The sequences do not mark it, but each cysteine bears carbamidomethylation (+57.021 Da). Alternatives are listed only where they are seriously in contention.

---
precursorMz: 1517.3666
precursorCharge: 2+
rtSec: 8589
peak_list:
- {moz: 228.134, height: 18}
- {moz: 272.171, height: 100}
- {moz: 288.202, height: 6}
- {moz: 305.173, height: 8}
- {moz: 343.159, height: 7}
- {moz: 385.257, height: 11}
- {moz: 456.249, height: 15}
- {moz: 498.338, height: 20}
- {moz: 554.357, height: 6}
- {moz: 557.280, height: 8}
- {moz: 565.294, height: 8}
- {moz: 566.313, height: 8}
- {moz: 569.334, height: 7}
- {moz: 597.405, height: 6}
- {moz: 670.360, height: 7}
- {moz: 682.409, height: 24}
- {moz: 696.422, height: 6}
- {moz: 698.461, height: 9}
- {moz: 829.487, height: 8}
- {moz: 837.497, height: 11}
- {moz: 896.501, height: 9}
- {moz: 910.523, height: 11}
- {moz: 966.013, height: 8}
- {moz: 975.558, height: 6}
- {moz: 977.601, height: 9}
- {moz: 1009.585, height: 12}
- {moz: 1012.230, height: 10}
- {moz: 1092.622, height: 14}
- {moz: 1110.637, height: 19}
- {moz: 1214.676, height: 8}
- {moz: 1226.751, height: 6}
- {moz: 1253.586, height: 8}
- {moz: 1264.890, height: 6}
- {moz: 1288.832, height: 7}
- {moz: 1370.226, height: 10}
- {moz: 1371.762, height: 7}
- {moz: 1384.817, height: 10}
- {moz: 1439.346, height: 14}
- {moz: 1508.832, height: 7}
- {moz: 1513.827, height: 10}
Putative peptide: VQDLLLLDVTPLSLGIETAGGVMTVLIPR (0.50); VQDLLLLDVTPLSLGLETAGGVMTVLIPR (0.50)
The I/L forms fit the peaks equally well.
Observed mass: 3032.719 Da
Peak assignments (first sequence): y2 = 272.171; y3 = 385.257; y4 = 498.338; y5 = 597.405; y6 = 698.461; y7 = 829.487; y12 = 1214.676; y15 = 1513.827; b2 = 228.134; b3 = 343.159; b4 = 456.249; b5 = 569.334; b6 = 682.409; b8 = 910.523; b9 = 1009.585; b10 = 1110.637; b10-18 = 1092.622; precursor-17^2 = 1508.832

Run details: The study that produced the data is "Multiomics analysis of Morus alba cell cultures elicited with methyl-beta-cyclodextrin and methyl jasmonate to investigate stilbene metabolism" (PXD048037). Material from Morus alba was analysed. Sample details: material: suspension culture cells; extract: total protein, phenol extraction, tryptic digest; time: 72 h. Digestion protease: trypsin. Instrument = 6550 iFunnel Q-TOF LC/MS; fragmentation = CID.